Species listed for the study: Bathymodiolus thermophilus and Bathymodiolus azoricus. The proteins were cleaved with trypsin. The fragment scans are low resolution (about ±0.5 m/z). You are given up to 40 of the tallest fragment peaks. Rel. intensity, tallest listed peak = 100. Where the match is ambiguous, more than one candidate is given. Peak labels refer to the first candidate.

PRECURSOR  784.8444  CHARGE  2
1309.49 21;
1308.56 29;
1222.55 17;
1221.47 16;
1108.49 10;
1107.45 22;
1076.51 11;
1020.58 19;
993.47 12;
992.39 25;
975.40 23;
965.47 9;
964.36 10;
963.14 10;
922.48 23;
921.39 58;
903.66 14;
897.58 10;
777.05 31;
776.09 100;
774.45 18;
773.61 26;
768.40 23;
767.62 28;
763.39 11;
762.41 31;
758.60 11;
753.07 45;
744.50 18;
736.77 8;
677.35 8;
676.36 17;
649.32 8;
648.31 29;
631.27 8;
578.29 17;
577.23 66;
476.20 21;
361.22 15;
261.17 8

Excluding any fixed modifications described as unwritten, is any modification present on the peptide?
Affirmative: oxidation on M1.

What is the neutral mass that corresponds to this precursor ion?
Applying (m/z − 1.00728) × 2 yields 1567.674 Da.

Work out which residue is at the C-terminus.
Arginine [R].

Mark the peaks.
361.22  y3
476.20  y4
577.23  y5
676.36  y6
921.39  y8
1107.45  y9
1221.47  y10
1308.56  y11
261.17  b2
648.31  b5
992.39  b8
631.27  b5-NH3
975.40  b8-NH3
1076.51  b9-NH3
776.09  parent-H2O++
578.29  y5 13C
649.32  b5 13C
677.35  y6 13C
922.48  y8 13C
993.47  b8 13C
1108.49  y9 13C
1309.49  y11 13C

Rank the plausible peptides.
M[+15.9949]LSNWMNVTDEGR
How sure: confident

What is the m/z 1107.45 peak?
It is y9 at m/z 1107.45: the last 9 residues (WMNVTDEGR), charge 1+.

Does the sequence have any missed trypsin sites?
Zero missed sites.

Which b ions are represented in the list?
b2, b5 and b8.